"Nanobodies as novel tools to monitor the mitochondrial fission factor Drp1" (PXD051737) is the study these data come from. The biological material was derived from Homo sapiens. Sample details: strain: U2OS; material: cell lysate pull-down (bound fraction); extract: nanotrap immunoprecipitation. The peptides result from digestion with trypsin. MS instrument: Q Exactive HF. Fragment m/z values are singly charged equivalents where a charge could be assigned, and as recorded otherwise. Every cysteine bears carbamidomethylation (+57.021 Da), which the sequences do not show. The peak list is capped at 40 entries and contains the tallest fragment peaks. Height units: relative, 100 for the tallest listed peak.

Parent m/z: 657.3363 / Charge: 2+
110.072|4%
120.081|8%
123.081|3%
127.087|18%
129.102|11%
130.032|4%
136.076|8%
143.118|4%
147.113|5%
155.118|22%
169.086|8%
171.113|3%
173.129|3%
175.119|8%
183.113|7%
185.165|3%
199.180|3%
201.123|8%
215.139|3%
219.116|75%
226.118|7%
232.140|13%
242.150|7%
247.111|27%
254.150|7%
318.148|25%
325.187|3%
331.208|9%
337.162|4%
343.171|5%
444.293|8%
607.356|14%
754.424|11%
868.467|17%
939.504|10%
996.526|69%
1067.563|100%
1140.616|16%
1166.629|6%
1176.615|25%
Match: M[+15.9949]VAGANFYIVGR
Confidence in the match: 99%
Modified residues: oxidation on M1 | Elemental formula: C59H92N16O16S | Calculated mass: 1312.6598 Da | Error: -1.3 ppm | Intensity explained: 73% | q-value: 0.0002 | Species: Homo sapiens | Precursor neutral mass: 1312.658 Da | Stretches of unproven order: none
Marked peaks:
120.081 → F immonium
136.076 → Y immonium
143.118 → int. VA-CO
171.113 → int. VA
175.119 → y1
183.113 → b2-CH4SO
219.116 → a2
232.140 → y2
247.111 → b2
254.150 → b3-CH4SO
318.148 → b3
331.208 → y3
444.293 → y4
607.356 → y5
754.424 → y6
868.467 → y7
939.504 → y8
996.526 → y9
1067.563 → y10
1166.629 → y11